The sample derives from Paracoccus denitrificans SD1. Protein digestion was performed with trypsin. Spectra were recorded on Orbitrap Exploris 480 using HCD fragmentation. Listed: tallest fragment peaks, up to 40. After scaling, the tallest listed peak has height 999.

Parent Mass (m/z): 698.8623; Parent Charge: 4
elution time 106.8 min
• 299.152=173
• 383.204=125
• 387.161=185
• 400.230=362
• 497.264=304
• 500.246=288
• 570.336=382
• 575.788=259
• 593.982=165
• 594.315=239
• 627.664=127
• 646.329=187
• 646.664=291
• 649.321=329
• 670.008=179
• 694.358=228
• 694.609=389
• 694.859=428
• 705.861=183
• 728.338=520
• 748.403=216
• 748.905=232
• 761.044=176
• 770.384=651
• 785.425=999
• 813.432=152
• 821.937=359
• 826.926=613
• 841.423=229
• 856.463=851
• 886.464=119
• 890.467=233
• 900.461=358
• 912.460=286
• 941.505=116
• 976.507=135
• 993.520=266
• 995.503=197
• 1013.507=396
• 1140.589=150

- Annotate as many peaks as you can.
  y3+	400.23
y5+	570.34
y7+	785.43
y8+	856.46
y9+	993.52
y9++	497.26
y10+	1140.59
y13++	748.40
y14++	821.94
y15++	890.47
y15+++	593.98
y16+++	627.66
y17++	976.51
b3+	387.16
b4+	500.25
b5++	299.15
b6+	728.34
b7+	841.42
b8+	912.46
b9+	1013.51
b10++	575.79
b11++	649.32
b12++	705.86
b13++	770.38
b14++	826.93
b15++	900.46
b16+++	646.33
b17+++	670.01
y3-NH3+	383.20
y14-NH3++	813.43
b9-H2O+	995.50
precursor-H2O++++	694.36
precursor-NH3++++	694.61
y15+++ iso1	594.32
b16+++ iso1	646.66
precursor-NH3++++ iso1	694.86
y13++ iso1	748.91

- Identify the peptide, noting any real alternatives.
  RDDIPMLATHFIELFHASQGLPQR
Confidence in the match: confident